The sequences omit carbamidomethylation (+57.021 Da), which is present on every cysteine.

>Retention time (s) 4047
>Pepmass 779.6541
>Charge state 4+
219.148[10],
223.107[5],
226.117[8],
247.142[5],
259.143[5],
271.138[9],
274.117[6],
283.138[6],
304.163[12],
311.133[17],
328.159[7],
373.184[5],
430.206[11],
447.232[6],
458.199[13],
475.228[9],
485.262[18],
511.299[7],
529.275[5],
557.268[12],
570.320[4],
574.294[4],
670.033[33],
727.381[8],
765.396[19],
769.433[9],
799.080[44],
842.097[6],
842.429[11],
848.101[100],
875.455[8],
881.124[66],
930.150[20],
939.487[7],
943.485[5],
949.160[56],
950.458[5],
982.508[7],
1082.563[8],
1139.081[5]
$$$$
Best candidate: GNVGFVFTNGDLGEIREVLESNTRPAPAR
Confidence in the match: highly likely, 90%
Modified residues: none
Intensity explained: 82%
Protein match: Large ribosomal subunit protein uL10-like insertion domain-containing protein (PTTT1_LOCUS16988, A0A8J9X1H6)
Residues the ladder does not order: G1-V3, G10-D11, L12-E14, I15-E20, S21-R24, P25-R29
Assigned peaks: int FV-CO 219.15, int FV 247.14, b3 271.14, int VGF 304.16, b4-NH3 311.13, b4 328.16, a5 447.23, b5-NH3 458.20, b5 475.23, y9 2+ 485.26, y5 511.30, b6-NH3 557.27, y15 3+ 570.32, b6 574.29, y18 3+ 670.03, y20 3+ 727.38, y21 3+ 765.40, y22 3+ 799.08, y23 3+ 848.10, y24 3+ 881.12, y25 3+ 930.15, y17-NH3 2+ 939.49, y26 3+ 949.16, y21-NH3 2+ 1139.08

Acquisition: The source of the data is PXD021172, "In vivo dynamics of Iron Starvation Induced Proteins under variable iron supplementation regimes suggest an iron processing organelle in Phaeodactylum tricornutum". Origin (species): Phaeodactylum tricornutum. Digestion was done with trypsin. The instrument used was Q Exactive Plus.